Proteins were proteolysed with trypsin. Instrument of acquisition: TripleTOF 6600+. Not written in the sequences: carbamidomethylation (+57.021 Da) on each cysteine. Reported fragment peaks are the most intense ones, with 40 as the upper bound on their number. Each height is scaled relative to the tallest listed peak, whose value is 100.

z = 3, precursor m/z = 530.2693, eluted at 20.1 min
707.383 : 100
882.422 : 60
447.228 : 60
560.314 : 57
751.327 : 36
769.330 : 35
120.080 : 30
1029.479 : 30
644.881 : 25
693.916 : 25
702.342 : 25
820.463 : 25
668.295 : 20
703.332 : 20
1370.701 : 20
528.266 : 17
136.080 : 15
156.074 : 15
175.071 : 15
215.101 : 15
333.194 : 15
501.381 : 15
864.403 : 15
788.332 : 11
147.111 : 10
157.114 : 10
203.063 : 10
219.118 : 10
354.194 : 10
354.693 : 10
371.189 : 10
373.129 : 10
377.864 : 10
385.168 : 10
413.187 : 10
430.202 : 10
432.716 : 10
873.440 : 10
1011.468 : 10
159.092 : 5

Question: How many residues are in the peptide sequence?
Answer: A total of 14 residues.

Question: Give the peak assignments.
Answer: 707.383 y6, 882.422 b8, 447.228 y4, 560.314 y5, 751.327 b7-18, 769.330 b7, 120.080 imm(F), 1029.479 b9, 820.463 y7, 668.295 b6, 175.071 b2, 333.194 y3, 864.403 b8-18, 354.194 y6^2, 385.168 b7^2, 430.202 y4-17, 432.716 b8-18^2, 1011.468 b9-18

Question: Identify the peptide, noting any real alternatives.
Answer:
1) SSKDSYTLFLNGTR (confident)

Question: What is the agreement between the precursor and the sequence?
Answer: A theoretical m/z of 530.2704 puts the error at -2.0 ppm.

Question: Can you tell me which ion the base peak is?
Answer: m/z 707.383: y6, the last 6 residues (FLNGTR), charge 1+.

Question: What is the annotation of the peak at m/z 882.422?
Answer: For m/z 882.422, the assignment is b8: the first 8 residues (SSKDSYTL), charge 1+.